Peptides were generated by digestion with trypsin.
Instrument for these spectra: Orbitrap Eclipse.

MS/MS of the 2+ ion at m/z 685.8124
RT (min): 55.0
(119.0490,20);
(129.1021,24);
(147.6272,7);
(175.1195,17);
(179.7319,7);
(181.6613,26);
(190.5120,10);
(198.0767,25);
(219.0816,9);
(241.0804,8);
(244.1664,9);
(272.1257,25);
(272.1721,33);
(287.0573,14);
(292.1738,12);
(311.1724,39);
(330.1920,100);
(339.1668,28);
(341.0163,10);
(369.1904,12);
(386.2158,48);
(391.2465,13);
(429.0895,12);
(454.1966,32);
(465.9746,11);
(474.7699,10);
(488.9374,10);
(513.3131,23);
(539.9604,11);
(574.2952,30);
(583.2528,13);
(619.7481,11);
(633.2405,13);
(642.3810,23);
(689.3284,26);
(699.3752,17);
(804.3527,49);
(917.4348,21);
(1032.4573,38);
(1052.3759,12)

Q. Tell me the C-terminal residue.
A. Arginine (R)

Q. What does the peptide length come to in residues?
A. The peptide is 13 residues long.

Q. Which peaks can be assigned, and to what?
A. 175.12 y1; 272.13 int GVD; 311.17 a4; 339.17 b4; 369.19 y3-NH3; 386.22 y3; 454.20 b5; 574.30 y5; 689.33 y6; 804.35 y7; 917.43 y8; 1032.46 y9

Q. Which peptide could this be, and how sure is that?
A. [-17.0265]-QAGVDIDDSTPNR 99%

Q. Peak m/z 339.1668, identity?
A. Identity of m/z 339.1668: b4 - the first 4 residues (QAGV), charge 1+.

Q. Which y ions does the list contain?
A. y1, y3, y5, y6, y7, y8 and y9.

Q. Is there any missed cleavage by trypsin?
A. Zero.

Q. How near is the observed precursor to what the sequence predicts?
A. Since the calculated m/z is 685.8128, the error works out to -0.5 ppm.